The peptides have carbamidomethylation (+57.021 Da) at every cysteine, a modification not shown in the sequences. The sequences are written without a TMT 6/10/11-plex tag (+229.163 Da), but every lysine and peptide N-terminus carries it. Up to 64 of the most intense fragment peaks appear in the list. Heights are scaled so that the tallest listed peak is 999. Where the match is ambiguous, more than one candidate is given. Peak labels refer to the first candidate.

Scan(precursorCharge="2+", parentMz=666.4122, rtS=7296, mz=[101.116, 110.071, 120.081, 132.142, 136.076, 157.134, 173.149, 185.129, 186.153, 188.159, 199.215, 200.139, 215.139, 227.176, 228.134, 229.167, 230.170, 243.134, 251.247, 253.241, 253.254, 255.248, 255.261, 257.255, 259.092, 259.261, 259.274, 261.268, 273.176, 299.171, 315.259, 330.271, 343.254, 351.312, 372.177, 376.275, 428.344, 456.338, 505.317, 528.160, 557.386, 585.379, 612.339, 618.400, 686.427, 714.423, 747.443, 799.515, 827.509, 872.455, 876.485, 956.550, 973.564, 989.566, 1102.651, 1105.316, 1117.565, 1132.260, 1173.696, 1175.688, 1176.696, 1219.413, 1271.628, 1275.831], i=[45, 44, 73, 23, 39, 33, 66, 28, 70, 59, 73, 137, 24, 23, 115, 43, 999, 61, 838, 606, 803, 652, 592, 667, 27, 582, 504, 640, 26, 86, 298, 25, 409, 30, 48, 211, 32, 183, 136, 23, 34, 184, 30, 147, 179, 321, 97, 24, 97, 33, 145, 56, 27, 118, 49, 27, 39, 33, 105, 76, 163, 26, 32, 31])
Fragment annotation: none
Suggested sequence: none found

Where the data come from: Species of origin: Mytilus galloprovincialis. Recorded for this sample: material: oocytes; multiplexed conditions: seawater control, DMSO 1.5 M, ethylene glycol 1.5 M, each cryoprotectant with flash freezing or monitored slow freezing; fraction: 3. Proteins were subjected to digestion with trypsin. The data come from LTQ Orbitrap Elite.